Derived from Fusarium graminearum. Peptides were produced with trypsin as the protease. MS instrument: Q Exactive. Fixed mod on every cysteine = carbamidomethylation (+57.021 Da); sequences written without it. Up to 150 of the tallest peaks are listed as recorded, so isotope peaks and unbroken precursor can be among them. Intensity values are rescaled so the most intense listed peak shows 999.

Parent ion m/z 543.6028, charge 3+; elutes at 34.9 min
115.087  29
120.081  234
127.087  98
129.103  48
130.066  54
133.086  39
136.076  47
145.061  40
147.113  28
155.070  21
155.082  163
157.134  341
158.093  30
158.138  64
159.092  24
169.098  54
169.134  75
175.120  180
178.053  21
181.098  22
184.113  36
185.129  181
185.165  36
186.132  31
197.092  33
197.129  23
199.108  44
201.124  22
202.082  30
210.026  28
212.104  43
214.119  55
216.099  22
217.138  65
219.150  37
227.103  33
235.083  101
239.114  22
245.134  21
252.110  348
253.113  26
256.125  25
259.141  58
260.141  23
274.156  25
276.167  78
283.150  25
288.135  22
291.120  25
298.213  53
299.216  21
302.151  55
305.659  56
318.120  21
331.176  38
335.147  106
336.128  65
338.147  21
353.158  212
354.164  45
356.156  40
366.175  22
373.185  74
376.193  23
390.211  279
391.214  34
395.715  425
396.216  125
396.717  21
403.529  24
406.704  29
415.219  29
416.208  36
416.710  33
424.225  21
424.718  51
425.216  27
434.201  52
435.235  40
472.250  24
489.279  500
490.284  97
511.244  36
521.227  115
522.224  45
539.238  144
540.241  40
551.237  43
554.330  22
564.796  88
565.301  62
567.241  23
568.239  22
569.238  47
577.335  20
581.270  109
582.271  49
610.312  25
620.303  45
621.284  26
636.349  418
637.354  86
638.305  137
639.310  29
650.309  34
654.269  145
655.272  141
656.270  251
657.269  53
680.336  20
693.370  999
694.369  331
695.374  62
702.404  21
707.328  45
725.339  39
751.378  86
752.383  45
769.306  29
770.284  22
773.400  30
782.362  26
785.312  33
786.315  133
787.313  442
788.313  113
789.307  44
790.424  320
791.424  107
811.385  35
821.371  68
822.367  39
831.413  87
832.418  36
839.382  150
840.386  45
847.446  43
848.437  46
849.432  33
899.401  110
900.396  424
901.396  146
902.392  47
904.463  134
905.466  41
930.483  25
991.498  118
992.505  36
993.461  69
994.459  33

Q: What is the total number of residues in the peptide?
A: 15 residues long.

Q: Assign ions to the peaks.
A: 175.12 y1, 276.17 y2, 390.21 y3, 489.28 y4, 636.35 y5, 693.37 y6, 790.42 y7, 395.72 y7²⁺, 847.45 y8, 424.23 y8²⁺, 904.46 y9, 991.50 y10, 252.11 b2, 353.16 b3, 539.24 b4, 638.31 b5, 725.34 b6, 782.36 b7, 839.38 b8, 993.46 b10, 620.30 b12²⁺, 158.09 y1-NH3, 259.14 y2-NH3, 373.19 y3-NH3, 472.25 y4-NH3, 773.40 y7-NH3, 415.22 y8-H2O²⁺, 235.08 b2-NH3, 335.15 b3-H2O, 336.13 b3-NH3, 521.23 b4-H2O, 621.28 b5-NH3, 707.33 b6-H2O, 821.37 b8-H2O, 511.24 a4, 610.31 a5, 811.39 a8, 127.09 int GP-CO, 145.06 int SG, 155.08 int GP, 202.08 int SGG, 212.10 int GGP, 214.12 int VN, 216.10 int NT, 239.11 int HT, 260.14 int TW-CO, 288.14 int TW, 302.15 int PGF, 120.08 imm. F, 159.09 imm. W, 253.11 b2 13C, 354.16 b3 13C, 391.21 y3 13C, 396.22 y7²⁺ 13C, 396.72 y7²⁺ 13C2, 490.28 y4 13C, 540.24 b4 13C, 637.35 y5 13C, 639.31 b5 13C, 694.37 y6 13C, 695.37 y6 13C2, 791.42 y7 13C, 822.37 b8-H2O 13C, 840.39 b8 13C, 905.47 y9 13C, 992.51 y10 13C, 994.46 b10 13C

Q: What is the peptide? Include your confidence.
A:
1) NHTWVSGGPGFVNTR | confident, 99%

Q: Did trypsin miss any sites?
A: Zero.

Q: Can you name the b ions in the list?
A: b2, b3, b4, b5, b6, b7, b8, b10 and b12.